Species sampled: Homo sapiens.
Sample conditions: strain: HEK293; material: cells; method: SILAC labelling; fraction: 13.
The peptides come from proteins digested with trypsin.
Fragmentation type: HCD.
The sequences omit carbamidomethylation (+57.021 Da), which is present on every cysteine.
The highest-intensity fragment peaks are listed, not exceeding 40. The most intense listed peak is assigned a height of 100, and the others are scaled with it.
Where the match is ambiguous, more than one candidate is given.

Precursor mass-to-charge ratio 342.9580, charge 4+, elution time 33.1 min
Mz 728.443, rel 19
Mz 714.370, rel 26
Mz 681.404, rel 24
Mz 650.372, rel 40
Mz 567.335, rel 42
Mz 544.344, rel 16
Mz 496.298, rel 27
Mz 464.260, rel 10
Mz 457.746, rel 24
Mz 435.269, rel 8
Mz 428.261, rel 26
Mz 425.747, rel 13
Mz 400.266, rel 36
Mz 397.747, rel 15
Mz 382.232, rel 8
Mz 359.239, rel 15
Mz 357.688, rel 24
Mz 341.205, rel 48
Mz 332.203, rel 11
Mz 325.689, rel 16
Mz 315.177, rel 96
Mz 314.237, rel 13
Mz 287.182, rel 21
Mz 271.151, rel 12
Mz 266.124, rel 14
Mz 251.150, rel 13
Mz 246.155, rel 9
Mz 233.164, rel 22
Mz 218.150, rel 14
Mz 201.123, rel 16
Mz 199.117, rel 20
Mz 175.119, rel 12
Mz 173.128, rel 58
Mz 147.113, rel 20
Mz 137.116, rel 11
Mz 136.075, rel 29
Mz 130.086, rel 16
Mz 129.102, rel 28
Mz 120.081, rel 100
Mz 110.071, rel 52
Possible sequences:
  RTGIFIHQVVAK - 99%
Modified residues: none | Chemical formula: C63H105N19O15 | Theoretical neutral mass: 1367.8038 Da | Precursor error: -0.6 ppm | Explained intensity: 59% | Organism: Homo sapiens
What each peak is: 110.071 (imm(H)), 120.081 (imm(F)), 129.102 (y1-H2O), 130.086 (y1-NH3), 147.113 (y1), 201.123 (y2-NH3), 218.150 (y2), 251.150 (int(IH)), 266.124 (int(HQ)), 287.182 (a3), 315.177 (b3), 341.205 (y6++), 397.747 (y7++), 400.266 (a4), 428.261 (b4), 464.260 (int(HQVV)), 544.344 (y5), 567.335 (b10-H2O++), 681.404 (y6)